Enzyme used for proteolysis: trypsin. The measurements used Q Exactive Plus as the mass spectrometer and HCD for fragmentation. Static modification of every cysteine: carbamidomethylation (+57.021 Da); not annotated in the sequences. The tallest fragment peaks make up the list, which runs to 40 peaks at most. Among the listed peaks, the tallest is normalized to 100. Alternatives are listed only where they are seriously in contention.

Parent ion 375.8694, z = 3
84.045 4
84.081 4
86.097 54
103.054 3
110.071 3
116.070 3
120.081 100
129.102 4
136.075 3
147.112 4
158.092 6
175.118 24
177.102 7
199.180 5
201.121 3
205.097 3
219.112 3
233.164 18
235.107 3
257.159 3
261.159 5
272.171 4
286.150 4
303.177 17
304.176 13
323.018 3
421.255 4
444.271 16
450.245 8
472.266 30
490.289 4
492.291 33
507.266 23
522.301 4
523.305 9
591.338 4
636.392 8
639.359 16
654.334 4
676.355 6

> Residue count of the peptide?
A total of 10 residues.

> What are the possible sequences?
RFPAFGFGAR, 99%

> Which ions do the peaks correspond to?
175.118 (y1) | 303.177 (y3) | 450.245 (y4) | 507.266 (y5) | 654.334 (y6) | 304.176 (b2) | 201.121 (b3^2) | 472.266 (b4) | 676.355 (b6) | 158.092 (y1-NH3) | 286.150 (y3-NH3) | 444.271 (a4) | 177.102 (internal FG-CO) | 205.097 (internal FG) | 219.112 (internal AF) | 120.081 (F immonium)

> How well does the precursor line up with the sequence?
That is an error of -1.4 ppm, since the calculated m/z is 375.8699.

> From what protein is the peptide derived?
Copine-6 (Cpne6, Q9Z140), residues 356 to 365.

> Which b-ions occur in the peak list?
b2, b3, b4 and b6.